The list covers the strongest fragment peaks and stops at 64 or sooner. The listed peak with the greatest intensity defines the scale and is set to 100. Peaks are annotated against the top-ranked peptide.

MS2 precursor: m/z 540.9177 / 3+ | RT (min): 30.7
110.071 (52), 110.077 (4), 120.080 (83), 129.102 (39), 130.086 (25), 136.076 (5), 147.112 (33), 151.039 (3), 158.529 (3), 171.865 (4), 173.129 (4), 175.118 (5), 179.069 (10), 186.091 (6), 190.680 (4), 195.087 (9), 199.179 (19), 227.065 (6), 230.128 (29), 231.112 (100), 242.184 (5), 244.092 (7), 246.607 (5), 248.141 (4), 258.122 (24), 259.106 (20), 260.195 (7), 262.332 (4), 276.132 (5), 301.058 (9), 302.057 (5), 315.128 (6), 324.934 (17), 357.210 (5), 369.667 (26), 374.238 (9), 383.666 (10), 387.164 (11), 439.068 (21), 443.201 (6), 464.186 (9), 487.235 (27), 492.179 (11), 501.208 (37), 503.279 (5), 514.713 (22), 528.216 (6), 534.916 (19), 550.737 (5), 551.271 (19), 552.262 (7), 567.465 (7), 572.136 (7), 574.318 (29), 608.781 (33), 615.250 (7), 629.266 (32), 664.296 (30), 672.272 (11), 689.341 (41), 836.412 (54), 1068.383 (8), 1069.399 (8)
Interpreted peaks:
- 120.08: Imm-F
- 836.41: y7
- 110.07: Imm-H
- 689.34: y6
- 129.10: y1-H2O
- 501.21: b4-H2O
- 608.78: y11++
- 147.11: y1
- 629.27: b6-H2O
- 664.30: y12-NH3++
- 574.32: y5
- 487.24: y8++
- 130.09: y1-NH3
- 258.12: b2-H2O
- 514.71: b9-H2O++
- 259.11: b2-NH3
- 534.92: prec-NH3+++
- 551.27: y10++
- 387.16: b3-NH3
- 672.27: b12-NH3++
- 383.67: b7-H2O++
- 195.09: internal GH
- 374.24: y3
- 244.09: internal QD
- 615.25: b11-NH3++
- 260.20: y2
- 315.13: internal QDA
- 357.21: y3-NH3
- 276.13: b2
- 503.28: y4
- 242.18: y2-H2O
- 248.14: a2
Sequences that fit: {"QFQDAGHFDAENIK with an M+1 precursor": "90%"}
Molecular formula: C71H102N20O24
Theoretical neutral mass: 1618.7376 Da
Explained intensity: 67%
Bonds covered: 11 of 13
Organism: Homo sapiens
Residues the ladder does not order: Q1-F2, A5-G6

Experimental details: Sample species: Homo sapiens. The digest was prepared with trypsin. These are HCD spectra.